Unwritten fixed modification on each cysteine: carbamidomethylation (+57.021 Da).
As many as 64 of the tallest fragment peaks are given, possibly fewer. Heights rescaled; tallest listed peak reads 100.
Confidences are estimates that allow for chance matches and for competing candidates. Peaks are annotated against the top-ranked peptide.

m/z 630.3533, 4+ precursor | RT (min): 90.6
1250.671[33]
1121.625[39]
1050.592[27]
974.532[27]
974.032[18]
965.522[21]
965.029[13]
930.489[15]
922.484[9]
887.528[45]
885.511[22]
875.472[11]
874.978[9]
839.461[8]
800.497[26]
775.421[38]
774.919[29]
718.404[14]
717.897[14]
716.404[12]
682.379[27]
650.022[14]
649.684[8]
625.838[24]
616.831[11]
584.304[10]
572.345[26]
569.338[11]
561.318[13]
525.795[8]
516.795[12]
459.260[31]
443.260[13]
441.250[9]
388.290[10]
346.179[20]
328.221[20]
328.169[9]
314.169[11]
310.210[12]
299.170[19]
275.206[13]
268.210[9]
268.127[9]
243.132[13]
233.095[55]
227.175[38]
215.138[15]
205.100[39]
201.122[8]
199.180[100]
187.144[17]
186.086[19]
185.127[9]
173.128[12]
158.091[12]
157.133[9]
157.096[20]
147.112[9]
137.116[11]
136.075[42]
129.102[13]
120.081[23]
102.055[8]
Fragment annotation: 147.112 = y(1) +K | 275.206 = y(2) +K | 388.290 = y(3) +L | 800.497 = y(8) | 887.528 = y(9) +S | 1050.592 = y(10) +Y | 525.795 = y(10) 2+ | 1121.625 = y(11) +A | 561.318 = y(11) 2+ | 1250.671 = y(12) +E | 625.838 = y(12) 2+ | 682.379 = y(13) 2+ +I | 717.897 = y(14) 2+ +A | 774.919 = y(15) 2+ +N | 874.978 = y(17) 2+ +SI | 974.032 = y(19) 2+ +PT | 649.684 = y(19) 3+ | 227.175 = b(2) +II | 328.221 = b(3) +T | 459.260 = b(4) +M | 572.345 = b(5) +L | 129.102 = y(1)-H2O | 516.795 = y(10)-H2O 2+ | 616.831 = y(12)-H2O 2+ | 965.029 = y(19)-H2O 2+ | 965.522 = y(19)-NH3 2+ | 310.210 = b(3)-H2O | 441.250 = b(4)-H2O | 839.461 = b(8)-H2O | 199.180 = a(2) | 157.133 = int(AI-CO) | 158.091 = int(NA-CO) | 173.128 = int(SI-CO) | 185.127 = int(AI) | 186.086 = int(NA) | 187.144 = int(IT-CO) | 201.122 = int(SI) | 205.100 = int(TM-CO) | 215.138 = int(IT) | 233.095 = int(TM) | 243.132 = int(IE) | 299.170 = int(INA) | 314.169 = int(AIE) | 328.169 = int(ITM-H2O) | 346.179 = int(ITM) | 584.304 = int(PTSINA) | 102.055 = immonium E | 136.075 = immonium Y | 650.022 = y(19) 3+ isotope | 718.404 = y(14) 2+ isotope | 775.421 = y(15) 2+ isotope | 875.472 = y(17) 2+ isotope | 974.532 = y(19) 2+ isotope
Shortlist:
#1 IITMLPTSINAIEAYSGANGILKK [0.99]
PTMs: none
Formula: C113H192N28O34S
Monoisotopic mass: 2517.3876 Da
Cleavages seen: 16 of 23
Organism: Homo sapiens
Precursor neutral mass: 2517.384 Da

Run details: The sample analysed here came from Homo sapiens. Proteolysis was carried out with trypsin. Ions fragmented via HCD.